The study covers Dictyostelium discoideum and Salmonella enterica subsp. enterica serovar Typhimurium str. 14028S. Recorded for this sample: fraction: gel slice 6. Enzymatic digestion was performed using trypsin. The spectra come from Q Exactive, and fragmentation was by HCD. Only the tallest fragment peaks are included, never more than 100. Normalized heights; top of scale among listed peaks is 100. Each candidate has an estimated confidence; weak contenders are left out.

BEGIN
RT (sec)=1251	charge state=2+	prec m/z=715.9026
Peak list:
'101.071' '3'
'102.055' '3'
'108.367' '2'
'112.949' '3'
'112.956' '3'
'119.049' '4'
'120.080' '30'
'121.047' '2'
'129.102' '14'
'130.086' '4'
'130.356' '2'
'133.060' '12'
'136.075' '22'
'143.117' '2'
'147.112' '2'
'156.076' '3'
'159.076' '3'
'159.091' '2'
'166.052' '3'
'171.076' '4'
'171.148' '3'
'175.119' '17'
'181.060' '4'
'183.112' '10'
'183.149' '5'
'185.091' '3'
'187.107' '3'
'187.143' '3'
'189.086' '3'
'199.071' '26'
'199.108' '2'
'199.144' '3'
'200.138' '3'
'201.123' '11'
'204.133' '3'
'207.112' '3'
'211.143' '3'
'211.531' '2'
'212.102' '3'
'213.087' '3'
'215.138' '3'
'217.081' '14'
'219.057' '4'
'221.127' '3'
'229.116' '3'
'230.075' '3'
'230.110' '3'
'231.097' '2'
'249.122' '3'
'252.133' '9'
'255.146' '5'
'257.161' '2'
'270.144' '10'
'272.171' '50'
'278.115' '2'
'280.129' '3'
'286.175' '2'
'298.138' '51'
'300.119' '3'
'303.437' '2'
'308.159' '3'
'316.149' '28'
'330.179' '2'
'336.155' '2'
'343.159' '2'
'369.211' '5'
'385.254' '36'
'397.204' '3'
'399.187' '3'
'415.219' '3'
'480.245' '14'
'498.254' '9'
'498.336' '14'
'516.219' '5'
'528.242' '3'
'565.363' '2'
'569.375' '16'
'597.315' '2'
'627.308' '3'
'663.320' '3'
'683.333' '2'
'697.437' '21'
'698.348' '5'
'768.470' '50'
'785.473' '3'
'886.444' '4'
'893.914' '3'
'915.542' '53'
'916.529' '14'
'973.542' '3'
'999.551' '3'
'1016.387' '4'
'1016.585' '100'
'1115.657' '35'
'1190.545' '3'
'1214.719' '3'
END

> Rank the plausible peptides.
1. ESVVTFAQALLPR [99%]

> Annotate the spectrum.
* 101.071 = Imm-Q
* 102.055 = a1
* 120.080 = Imm-F
* 171.148 = internal VV-CO
* 175.119 = y1
* 183.112 = internal VT-H2O
* 183.149 = internal LP-CO
* 187.107 = internal SV
* 189.086 = a2
* 199.071 = b2-H2O
* 199.144 = internal VV
* 201.123 = internal VT
* 211.143 = internal LP
* 217.081 = b2
* 221.127 = internal TF-CO
* 249.122 = internal TF
* 255.146 = y2-NH3
* 272.171 = y2
* 286.175 = internal SVV
* 298.138 = b3-H2O
* 316.149 = b3
* 385.254 = y3
* 397.204 = b4-H2O
* 415.219 = b4
* 498.254 = b5-H2O
* 498.336 = y4
* 569.375 = y5
* 697.437 = y6
* 768.470 = y7
* 915.542 = y8
* 999.551 = y9-NH3
* 1016.585 = y9
* 1115.657 = y10
* 1214.719 = y11

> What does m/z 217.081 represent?
The ion at m/z 217.081 is b2, corresponding to the first 2 residues (ES), charge 1+.